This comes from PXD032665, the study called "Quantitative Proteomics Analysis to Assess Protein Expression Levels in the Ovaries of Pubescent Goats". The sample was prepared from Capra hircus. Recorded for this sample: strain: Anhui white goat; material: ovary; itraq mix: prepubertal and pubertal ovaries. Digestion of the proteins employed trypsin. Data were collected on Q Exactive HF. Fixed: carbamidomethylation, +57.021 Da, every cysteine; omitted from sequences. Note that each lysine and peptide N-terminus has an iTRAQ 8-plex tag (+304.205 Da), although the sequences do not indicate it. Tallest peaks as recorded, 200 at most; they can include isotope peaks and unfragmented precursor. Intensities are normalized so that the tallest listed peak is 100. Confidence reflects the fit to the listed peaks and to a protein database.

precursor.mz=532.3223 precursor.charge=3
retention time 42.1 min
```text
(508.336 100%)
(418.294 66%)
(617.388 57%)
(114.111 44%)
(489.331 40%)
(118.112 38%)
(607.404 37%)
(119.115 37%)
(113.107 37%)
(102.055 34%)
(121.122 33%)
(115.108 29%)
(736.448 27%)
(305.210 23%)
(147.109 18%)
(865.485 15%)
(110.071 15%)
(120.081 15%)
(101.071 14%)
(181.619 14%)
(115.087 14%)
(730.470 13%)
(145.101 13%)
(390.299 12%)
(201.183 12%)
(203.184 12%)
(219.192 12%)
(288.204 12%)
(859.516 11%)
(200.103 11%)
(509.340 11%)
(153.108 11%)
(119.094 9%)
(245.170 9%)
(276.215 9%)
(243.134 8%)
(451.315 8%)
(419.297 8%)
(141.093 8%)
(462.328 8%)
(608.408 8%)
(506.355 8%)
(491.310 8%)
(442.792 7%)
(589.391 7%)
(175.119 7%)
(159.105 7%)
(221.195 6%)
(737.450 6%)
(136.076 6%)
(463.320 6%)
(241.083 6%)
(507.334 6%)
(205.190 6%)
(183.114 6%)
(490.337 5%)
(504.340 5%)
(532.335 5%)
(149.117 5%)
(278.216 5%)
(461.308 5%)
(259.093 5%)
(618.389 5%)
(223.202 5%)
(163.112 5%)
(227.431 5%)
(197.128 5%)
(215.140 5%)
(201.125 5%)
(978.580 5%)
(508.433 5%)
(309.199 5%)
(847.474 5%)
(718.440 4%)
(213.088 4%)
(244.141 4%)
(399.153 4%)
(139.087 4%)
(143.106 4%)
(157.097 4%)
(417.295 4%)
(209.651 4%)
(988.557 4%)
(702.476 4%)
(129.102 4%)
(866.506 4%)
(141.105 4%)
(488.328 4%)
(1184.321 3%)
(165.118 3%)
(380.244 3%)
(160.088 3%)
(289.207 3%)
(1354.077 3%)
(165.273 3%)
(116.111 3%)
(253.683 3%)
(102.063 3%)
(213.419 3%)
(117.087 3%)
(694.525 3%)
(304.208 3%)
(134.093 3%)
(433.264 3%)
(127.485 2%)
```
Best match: GALALEEKR
Certainty: 90%
Competing matches: -
Mods: only the fixed ones
Calculated mass: 1593.9664 Da
Precursor error: -13.3 ppm
Matched intensity: 42%
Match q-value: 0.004
Measured neutral mass: 1593.945 Da
Stretches of unproven order: G1-A2, L3-A4
Assigned peaks: {"175.12": "y1", "607.40": "y2", "304.21": "y2++", "736.45": "y3", "865.49": "y4", "978.58": "y5", "433.26": "b2", "617.39": "b4", "730.47": "b5", "859.52": "b6", "988.56": "b7", "718.44": "y3-H2O", "847.47": "y4-H2O", "589.39": "a4", "702.48": "a5", "102.06": "Imm-E", "305.21": "tag ion", "113.11": "tag reporter", "114.11": "tag reporter", "115.11": "tag reporter", "116.11": "tag reporter", "118.11": "tag reporter", "119.12": "tag reporter", "121.12": "tag reporter", "608.41": "y2 isotope", "618.39": "b4 isotope", "737.45": "y3 isotope"}